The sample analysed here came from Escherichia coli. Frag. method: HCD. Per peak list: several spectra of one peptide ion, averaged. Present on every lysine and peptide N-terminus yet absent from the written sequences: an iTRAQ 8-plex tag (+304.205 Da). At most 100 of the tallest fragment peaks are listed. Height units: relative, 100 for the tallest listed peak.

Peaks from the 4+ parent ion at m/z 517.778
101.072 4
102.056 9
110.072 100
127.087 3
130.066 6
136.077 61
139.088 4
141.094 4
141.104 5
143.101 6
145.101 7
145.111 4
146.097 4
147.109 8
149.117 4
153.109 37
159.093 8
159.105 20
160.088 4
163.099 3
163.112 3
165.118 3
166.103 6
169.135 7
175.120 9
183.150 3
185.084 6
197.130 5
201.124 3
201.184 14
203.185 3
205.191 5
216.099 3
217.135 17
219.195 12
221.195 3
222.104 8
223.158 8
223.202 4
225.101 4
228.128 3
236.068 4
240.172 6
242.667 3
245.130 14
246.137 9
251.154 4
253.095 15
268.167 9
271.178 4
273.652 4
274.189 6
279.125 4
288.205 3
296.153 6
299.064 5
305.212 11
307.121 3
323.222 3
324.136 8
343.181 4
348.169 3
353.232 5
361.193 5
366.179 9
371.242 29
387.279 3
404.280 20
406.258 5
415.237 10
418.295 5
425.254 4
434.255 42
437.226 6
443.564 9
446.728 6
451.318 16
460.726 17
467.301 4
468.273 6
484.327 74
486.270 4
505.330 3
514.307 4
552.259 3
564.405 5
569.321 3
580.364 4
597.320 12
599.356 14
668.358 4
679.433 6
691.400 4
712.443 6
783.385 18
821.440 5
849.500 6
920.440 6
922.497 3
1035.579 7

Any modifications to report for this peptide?
No, none.

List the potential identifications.
EYADHIWHIDPVRL
Chance of being right: 0.99

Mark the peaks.
102.056,E immonium
110.072,H immonium
136.077,Y immonium
159.093,W immonium
169.135,int(PV-CO)
197.130,int(PV)
223.158,int(HI-CO)
225.101,int(DH-CO)
242.667,y4^2+
251.154,int(HI)
253.095,int(DH)
271.178,y2-NH3
288.205,y2
305.212,tag ion
324.136,int(ADH)
353.232,int(PVR)
366.179,int(DHI)
387.279,y3
406.258,a1
425.254,y7^2+
434.255,b1
437.226,int(HIW)
460.726,b5^2+
467.301,y4-NH3
484.327,y4
552.259,int(DHIW)
569.321,a2
597.320,b2
599.356,y5
668.358,b3
712.443,y6
783.385,b4
849.500,y7
920.440,b5
1035.579,y8

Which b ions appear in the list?
b1, b2, b3, b4 and b5.

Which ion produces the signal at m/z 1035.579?
The peak at m/z 1035.579 comes from y8, that is, the last 8 residues (WHIDPVRL), charge 1+.

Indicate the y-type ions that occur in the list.
y2, y3, y4, y5, y6, y7 and y8.